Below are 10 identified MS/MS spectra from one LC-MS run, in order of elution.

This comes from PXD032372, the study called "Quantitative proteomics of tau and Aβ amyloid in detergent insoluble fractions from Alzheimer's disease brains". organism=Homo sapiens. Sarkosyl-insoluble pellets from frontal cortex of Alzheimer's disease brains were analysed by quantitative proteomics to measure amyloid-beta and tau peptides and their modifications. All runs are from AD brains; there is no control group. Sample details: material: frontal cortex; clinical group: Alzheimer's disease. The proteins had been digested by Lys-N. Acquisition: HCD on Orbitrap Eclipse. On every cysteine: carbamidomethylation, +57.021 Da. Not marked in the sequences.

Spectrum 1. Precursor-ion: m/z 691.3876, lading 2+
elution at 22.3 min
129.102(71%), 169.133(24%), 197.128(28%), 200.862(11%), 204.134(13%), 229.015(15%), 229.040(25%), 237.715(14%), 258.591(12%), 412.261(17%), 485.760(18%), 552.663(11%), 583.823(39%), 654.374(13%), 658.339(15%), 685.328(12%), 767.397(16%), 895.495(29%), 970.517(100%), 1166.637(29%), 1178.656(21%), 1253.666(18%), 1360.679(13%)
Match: KSPVPKSPVEEKG
Confidence: strong
PTMs: none
Precursor mass error: -0.5 ppm
Annotation: 204.134 [y2], 658.339 [y6], 970.517 [y9], 485.760 [y9^2], 1166.637 [y11], 583.823 [y11^2], 1253.666 [y12], 412.261 [b4], 1178.656 [b11], 169.133 [internal PV-CO], 197.128 [internal PV]

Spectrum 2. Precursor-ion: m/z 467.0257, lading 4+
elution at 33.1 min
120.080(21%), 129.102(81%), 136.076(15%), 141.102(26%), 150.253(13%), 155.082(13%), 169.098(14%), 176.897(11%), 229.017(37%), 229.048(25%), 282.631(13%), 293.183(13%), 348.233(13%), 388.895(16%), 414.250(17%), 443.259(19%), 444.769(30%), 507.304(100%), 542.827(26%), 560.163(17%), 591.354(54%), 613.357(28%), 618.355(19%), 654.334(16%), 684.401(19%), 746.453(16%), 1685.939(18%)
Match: KIIEEAPAPGIKSEVRK
Confidence: strong
PTMs: none
Precursor mass error: -2.4 ppm
Annotation: 618.355 [y5], 746.453 [y6], 507.304 [y9^2], 542.827 [y10^2], 591.354 [y11^2], 613.357 [b5], 684.401 [b6], 129.102 [y1-H2O]

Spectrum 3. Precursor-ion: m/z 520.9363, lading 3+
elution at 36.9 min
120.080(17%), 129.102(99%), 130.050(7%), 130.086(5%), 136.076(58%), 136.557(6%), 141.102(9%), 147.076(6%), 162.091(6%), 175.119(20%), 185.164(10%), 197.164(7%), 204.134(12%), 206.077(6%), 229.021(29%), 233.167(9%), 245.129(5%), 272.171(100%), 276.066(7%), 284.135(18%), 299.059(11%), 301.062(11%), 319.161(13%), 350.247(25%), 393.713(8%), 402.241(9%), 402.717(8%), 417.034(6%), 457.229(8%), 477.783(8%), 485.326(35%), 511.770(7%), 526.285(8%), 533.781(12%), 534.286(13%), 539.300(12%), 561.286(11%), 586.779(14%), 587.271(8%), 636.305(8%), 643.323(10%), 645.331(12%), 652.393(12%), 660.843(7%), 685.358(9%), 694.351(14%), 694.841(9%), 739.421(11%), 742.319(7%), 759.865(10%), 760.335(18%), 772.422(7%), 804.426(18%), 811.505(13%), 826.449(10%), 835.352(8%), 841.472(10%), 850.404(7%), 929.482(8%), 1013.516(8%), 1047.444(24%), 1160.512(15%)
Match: KFICDASSLHQVR
Confidence: strong
PTMs: only the fixed ones
Precursor mass error: -0.5 ppm
Annotation: 175.119 [y1], 402.241 [y3], 539.300 [y4], 652.393 [y5], 739.421 [y6], 826.449 [y7], 586.779 [y10^2], 643.323 [y11^2], 120.080 [imm(F)]

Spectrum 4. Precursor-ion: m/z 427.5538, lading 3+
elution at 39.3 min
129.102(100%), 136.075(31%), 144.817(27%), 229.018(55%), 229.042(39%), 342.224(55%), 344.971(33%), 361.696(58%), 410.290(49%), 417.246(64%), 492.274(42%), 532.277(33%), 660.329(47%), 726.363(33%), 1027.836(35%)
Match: KYSLEQDIRE
Confidence: strong
PTMs: none
Precursor mass error: -1.0 ppm
Annotation: 417.246 [y3], 532.277 [y4], 660.329 [y5], 492.274 [b4], 136.075 [imm(Y)]

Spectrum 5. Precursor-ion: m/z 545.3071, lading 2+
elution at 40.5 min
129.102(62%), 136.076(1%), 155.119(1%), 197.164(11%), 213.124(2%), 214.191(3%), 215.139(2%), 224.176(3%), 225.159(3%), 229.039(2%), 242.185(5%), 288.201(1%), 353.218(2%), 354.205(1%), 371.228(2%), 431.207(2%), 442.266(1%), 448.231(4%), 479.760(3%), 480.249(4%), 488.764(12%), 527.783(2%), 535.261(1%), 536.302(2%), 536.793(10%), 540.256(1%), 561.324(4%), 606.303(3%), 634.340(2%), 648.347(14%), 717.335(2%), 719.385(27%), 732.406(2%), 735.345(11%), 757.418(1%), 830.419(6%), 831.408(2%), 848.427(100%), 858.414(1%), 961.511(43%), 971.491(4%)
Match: KIEASLCRI
Confidence: very strong
PTMs: only the fixed ones
Precursor mass error: -1.4 ppm
Annotation: 288.201 [y2], 448.231 [y3], 561.324 [y4], 648.347 [y5], 719.385 [y6], 848.427 [y7], 961.511 [y8], 242.185 [b2], 371.228 [b3], 442.266 [b4], 479.760 [b8^2], 431.207 [y3-NH3], 830.419 [y7-H2O], 831.408 [y7-NH3], 224.176 [b2-H2O], 225.159 [b2-NH3], 353.218 [b3-H2O], 354.205 [b3-NH3], 213.124 [b4-NH3^2], 214.191 [a2], 536.302 [p-H2O^2], 536.793 [p-NH3^2]

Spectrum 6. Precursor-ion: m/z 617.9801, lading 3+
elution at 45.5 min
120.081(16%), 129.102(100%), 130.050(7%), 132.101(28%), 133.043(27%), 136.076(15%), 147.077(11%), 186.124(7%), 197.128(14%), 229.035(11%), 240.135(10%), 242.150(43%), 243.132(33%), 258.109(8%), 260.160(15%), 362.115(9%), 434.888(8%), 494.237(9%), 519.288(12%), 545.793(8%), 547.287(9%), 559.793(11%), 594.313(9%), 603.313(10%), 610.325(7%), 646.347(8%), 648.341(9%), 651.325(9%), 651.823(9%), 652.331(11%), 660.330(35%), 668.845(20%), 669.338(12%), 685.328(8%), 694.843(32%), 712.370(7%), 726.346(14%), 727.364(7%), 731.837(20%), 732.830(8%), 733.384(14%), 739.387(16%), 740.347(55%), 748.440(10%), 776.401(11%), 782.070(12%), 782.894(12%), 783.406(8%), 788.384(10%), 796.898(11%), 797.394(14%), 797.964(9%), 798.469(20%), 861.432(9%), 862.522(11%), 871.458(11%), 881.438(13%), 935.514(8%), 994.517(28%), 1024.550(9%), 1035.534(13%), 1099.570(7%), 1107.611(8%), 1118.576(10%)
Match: KKFDEKENVSNCIQL
Confidence: very strong
PTMs: only the fixed ones
Precursor mass error: -0.6 ppm
Annotation: 132.101 [y1], 260.160 [y2], 129.102 [b2^2], 519.288 [b4], 648.341 [b5], 1118.576 [b9], 559.793 [b9^2], 603.313 [b10^2], 660.330 [b11^2], 740.347 [b12^2], 796.898 [b13^2], 242.150 [y2-H2O], 243.132 [y2-NH3], 594.313 [b10-H2O^2], 651.325 [b11-H2O^2], 651.823 [b11-NH3^2], 731.837 [b12-NH3^2], 788.384 [b13-NH3^2], 362.115 [internal SNC], 120.081 [imm(F)], 133.043 [imm(C(cam))], 652.331 [b11-NH3^2+i], 797.394 [b13^2+i]

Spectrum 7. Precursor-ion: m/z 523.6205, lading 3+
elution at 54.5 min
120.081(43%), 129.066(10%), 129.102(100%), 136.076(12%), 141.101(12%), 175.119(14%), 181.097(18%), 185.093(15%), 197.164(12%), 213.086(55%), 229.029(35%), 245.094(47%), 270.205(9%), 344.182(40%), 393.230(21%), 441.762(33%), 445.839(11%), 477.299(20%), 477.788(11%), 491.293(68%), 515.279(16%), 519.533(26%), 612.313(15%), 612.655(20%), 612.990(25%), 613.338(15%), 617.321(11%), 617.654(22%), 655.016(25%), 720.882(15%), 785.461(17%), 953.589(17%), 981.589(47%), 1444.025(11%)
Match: KSRLQTAPVPM(ox)PDL
Confidence: strong
PTMs: oxidation on M11
Precursor mass error: +0.3 ppm
Annotation: 344.182 [y3], 720.882 [y13^2], 785.461 [b7], 393.230 [b7^2], 441.762 [b8^2], 981.589 [b9], 491.293 [b9^2], 613.338 [b11^2], 953.589 [a9]

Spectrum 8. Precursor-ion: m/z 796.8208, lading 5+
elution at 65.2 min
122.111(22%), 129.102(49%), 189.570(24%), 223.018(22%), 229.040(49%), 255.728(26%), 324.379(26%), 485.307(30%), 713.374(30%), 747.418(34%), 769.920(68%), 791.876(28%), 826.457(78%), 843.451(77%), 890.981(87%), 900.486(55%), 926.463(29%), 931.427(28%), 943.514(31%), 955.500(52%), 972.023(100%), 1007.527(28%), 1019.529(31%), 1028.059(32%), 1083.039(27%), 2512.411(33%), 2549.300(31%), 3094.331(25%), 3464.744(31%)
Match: KKLDPAQSASRENLLEEQGSIALRQEQIDNQTRIT
Confidence: strong
PTMs: none
Precursor mass error: -1.2 ppm
Annotation: 843.451 [y14^2], 943.514 [y16^2], 972.023 [y17^2], 129.102 [b2^2], 485.307 [b4], 713.374 [b13^2], 769.920 [b14^2], 826.457 [b15^2], 890.981 [b16^2], 955.500 [b17^2], 1019.529 [b18^2], 1007.527 [b27^3], 1083.039 [b20-NH3^2]

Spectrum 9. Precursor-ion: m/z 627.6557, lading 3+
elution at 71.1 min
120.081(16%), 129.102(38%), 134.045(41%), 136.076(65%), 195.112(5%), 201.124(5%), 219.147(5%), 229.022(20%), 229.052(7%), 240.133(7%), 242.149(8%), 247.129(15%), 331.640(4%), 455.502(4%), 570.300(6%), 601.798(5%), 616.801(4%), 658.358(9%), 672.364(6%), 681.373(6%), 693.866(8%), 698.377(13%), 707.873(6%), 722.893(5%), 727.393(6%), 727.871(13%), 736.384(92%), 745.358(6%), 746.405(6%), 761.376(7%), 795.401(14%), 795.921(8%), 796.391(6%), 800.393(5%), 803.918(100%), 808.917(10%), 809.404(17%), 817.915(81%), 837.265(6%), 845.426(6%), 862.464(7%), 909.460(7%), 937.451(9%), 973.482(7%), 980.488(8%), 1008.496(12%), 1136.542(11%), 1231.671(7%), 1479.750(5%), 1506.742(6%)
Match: KEQLQALNDRFAGYID
Confidence: strong
PTMs: none
Precursor mass error: +1.3 ppm
Annotation: 134.045 [y1], 247.129 [y2], 698.377 [b6], 707.873 [b12^2], 736.384 [b13^2], 817.915 [b14^2], 240.133 [b2-H2O], 727.871 [b13-NH3^2], 808.917 [b14-H2O^2], 809.404 [b14-NH3^2], 242.149 [internal QL], 120.081 [imm(F)], 136.076 [imm(Y)]

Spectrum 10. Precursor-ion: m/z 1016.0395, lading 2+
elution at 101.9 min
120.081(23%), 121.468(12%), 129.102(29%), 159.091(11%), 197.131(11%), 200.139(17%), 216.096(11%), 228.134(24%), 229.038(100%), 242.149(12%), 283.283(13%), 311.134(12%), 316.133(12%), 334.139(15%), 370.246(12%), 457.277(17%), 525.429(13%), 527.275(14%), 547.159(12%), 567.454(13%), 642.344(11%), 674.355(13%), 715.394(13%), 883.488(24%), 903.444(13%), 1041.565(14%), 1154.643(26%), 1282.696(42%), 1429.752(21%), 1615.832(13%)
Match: KQLSPESLGTLQFGELNLG
Confidence: strong
PTMs: none
Precursor mass error: -2.0 ppm
Annotation: 370.246 [b3], 457.277 [b4], 883.488 [b8], 1041.565 [b10], 1154.643 [b11], 1282.696 [b12], 1429.752 [b13], 715.394 [b13^2], 1615.832 [b15], 527.275 [y5-H2O], 334.139 [internal FGE], 120.081 [imm(F)]